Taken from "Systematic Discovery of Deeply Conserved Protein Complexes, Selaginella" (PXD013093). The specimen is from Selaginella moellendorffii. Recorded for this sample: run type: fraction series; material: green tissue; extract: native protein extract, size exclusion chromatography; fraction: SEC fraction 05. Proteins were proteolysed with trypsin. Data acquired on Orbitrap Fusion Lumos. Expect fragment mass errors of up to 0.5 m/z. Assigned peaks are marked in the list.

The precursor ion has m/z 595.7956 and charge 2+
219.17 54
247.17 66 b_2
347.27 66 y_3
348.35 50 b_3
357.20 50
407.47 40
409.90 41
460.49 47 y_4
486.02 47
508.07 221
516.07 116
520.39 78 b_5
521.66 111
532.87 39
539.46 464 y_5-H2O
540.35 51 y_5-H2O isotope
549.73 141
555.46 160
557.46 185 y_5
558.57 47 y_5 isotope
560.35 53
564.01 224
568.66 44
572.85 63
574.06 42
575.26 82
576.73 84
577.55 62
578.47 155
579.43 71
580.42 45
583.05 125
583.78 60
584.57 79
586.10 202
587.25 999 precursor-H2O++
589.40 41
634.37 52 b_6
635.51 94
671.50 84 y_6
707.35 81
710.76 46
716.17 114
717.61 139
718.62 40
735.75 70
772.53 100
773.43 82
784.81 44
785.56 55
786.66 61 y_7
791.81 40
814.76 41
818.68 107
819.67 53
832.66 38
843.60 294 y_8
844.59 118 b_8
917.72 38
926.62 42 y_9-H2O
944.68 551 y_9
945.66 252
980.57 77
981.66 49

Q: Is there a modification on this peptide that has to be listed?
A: Yes, specifically oxidation on M1.

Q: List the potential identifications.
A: {"M(ox)VTGDNPLTAR": 0.99}

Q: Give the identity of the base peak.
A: That's precursor-H2O++ at m/z 587.25, in other words the whole peptide after loss of water.

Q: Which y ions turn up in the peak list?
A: y3, y4, y5, y6, y7, y8 and y9.

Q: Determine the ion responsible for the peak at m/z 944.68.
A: The peak at m/z 944.68 comes from y_9, that is, the last 9 residues (TGDNPLTAR), charge 1+.

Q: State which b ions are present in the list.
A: b2, b3, b5, b6 and b8.